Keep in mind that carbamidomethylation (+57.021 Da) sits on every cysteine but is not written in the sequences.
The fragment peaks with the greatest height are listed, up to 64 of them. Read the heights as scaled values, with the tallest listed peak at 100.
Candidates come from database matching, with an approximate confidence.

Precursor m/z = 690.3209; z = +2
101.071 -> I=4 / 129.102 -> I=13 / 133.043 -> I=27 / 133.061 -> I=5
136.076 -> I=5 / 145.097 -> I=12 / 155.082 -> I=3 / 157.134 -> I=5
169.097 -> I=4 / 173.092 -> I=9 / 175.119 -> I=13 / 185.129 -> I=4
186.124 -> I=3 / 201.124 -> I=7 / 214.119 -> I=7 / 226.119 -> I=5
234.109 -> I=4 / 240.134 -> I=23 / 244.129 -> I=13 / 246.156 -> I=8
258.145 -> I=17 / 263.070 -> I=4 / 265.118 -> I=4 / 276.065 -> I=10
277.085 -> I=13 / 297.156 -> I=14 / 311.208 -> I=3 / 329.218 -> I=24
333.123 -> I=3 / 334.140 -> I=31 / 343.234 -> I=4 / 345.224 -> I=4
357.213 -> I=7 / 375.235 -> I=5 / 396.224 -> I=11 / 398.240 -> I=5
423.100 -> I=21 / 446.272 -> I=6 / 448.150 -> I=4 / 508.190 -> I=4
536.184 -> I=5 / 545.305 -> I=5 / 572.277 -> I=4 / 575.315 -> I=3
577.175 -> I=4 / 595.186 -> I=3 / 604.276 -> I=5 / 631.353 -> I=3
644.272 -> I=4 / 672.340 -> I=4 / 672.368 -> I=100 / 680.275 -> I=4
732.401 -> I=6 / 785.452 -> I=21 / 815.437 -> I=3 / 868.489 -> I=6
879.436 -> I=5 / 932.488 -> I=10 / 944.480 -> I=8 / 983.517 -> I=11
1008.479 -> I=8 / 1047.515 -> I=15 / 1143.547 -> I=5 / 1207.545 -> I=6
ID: TACDM[Oxidation]LPETVAR [high, 99%]
Elemental formula: C55H94N16O21S2
Calculated monoisotopic mass: 1378.6221 Da
Precursor mass error: +3.7 ppm
Share of listed intensity explained: 51%
Bond coverage: 10 of 11
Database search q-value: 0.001
Species: Legionella pneumophila
Precursor neutral mass: 1378.627 Da
Peak annotations: 672.368 (y6), 133.043 (immonium C(cam)), 423.100 (internal CDM[Oxidation]), 785.452 (y7), 1047.515 (y9), 175.119 (y1), 145.097 (a2), 983.517 (y9-CH4SO), 932.488 (y8), 173.092 (b2), 246.156 (y2), 446.272 (y4), 1207.545 (y10), 868.489 (y8-CH4SO), 1143.547 (y10-CH4SO), 536.184 (internal CDM[Oxidation]L), 604.276 (y10++), 577.175 (b5-H2O), 644.272 (b6-CH4SO), 572.277 (y10-CH4SO++), 448.150 (b4), 345.224 (y3), 595.186 (b5), 333.123 (b3), 575.315 (y5), 155.082 (b2-H2O)
Apparently also in the isolation window: VSAIEM[Oxidation]TQQSLR (2+), giving 258.145 (b3), 375.235 (y3), 631.353 (y5), 732.401 (y6), 879.436 (y7), 1008.479 (y8)

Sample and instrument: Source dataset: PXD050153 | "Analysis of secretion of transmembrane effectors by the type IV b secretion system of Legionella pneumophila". The sample was sourced from Legionella pneumophila. The proteins were cleaved with trypsin. Run on Q Exactive, fragmented with HCD.